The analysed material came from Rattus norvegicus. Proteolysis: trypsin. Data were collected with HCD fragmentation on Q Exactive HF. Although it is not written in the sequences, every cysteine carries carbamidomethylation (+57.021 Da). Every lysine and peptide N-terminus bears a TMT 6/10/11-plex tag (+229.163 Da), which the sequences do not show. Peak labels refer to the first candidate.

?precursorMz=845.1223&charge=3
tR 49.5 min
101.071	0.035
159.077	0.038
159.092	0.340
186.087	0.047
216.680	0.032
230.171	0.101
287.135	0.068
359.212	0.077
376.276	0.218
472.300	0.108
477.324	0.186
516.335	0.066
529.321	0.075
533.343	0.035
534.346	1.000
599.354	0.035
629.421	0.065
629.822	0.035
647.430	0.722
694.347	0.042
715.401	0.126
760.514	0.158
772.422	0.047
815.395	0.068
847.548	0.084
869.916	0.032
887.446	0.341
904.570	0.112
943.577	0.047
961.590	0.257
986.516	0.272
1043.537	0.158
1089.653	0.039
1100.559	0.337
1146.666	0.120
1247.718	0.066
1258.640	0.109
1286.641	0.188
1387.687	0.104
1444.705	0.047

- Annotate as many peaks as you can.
  376.28 → y1 +K
477.32 → y2 +T
534.35 → y3 +G
647.43 → y4 +L
760.51 → y5 +I
847.55 → y6 +S
904.57 → y7 +G
961.59 → y8 +G
1089.65 → y9 +Q
1146.67 → y10 +G
1247.72 → y11 +T
359.21 → b1 +E
472.30 → b2 +I
529.32 → b3 +G
715.40 → b4 +W
772.42 → b5 +G
887.45 → b6 +D
986.52 → b7 +V
1043.54 → b8 +G
1100.56 → b9 +G
1286.64 → b10 +W
1387.69 → b11 +T
1444.71 → b12 +G
516.34 → y3-H2O
629.42 → y4-H2O
943.58 → y8-H2O
1258.64 → a10
159.08 → internal TG
186.09 → internal GQ
287.14 → internal TGQ
101.07 → immonium Q
159.09 → immonium W
230.17 → tag ion

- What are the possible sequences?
  EIGWGDVGGWTGQGGSILGTK
ID confidence: 99%

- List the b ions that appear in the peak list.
  b1, b2, b3, b4, b5, b6, b7, b8, b9, b10, b11 and b12.

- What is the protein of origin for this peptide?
  ATP-dependent 6-phosphofructokinase, platelet type (Pfkp, P47860), residues 460 to 480.

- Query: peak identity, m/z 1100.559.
  The ion b9 accounts for m/z 1100.559: the first 9 residues (EIGWGDVGG), charge 1+.

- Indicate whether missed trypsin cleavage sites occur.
  None.